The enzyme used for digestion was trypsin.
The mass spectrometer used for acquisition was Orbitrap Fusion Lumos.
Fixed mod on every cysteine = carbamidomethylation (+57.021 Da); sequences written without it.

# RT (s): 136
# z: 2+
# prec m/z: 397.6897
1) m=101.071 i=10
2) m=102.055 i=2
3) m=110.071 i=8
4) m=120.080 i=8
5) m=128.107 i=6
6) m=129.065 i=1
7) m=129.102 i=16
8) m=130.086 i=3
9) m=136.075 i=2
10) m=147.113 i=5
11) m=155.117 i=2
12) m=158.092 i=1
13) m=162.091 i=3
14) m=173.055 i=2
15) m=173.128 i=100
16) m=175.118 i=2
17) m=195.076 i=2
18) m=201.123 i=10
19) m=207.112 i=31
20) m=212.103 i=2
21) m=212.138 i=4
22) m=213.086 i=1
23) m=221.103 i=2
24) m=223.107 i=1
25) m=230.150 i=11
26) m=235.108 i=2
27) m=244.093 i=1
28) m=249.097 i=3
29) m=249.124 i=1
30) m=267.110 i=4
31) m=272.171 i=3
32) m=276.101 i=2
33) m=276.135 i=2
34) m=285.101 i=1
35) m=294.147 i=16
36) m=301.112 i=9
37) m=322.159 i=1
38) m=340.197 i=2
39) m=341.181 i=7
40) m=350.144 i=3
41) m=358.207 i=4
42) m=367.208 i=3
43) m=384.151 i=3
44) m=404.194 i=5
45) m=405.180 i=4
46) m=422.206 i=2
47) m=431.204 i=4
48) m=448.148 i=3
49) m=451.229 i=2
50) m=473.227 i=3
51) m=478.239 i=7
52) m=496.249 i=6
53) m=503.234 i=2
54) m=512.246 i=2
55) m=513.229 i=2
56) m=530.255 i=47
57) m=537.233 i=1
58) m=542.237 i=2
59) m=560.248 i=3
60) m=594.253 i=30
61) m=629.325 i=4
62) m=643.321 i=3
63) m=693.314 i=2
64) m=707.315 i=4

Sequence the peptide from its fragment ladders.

With m/z 397.6897 and charge 2+, the precursor has a neutral mass of 793.365 Da.

y ladder as read from the C-terminus, with water plus a proton (19.018) as the base:
y1 147.113: +128.095 = K
y2 294.147: +147.034 = M(+15.99)
y3 422.206: +128.059 = Q
y4 537.233: +115.027 = D
y5 594.253: +57.020 = G
How far from the last y ion to MH+? 200.12 = a gap consistent with L/I + S, or T + V

Sequence with mass gaps: (200.12 Da)GDQM[Oxidation]K.

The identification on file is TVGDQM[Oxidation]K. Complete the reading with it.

- TV: calculated 200.116, observed 200.12
Total: 793.364 Da calculated, 793.365 Da from the precursor.

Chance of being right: 0.99
Peak assignments:
m/z 101.071: Q immonium
m/z 129.102: y1-18
m/z 130.086: y1-17
m/z 147.113: y1
m/z 173.055: GD internal
m/z 173.128: a2
m/z 201.123: b2
m/z 230.150: a3
m/z 244.093: DQ internal
m/z 276.101: QM[Oxidation] internal
m/z 276.135: y2-18
m/z 294.147: y2
m/z 301.112: GDQ internal
m/z 358.207: y3-64
m/z 404.194: y3-18
m/z 405.180: y3-17
m/z 422.206: y3
m/z 448.148: GDQM[Oxidation] internal
m/z 530.255: y5-64
m/z 537.233: y4
m/z 594.253: y5
m/z 629.325: y6-64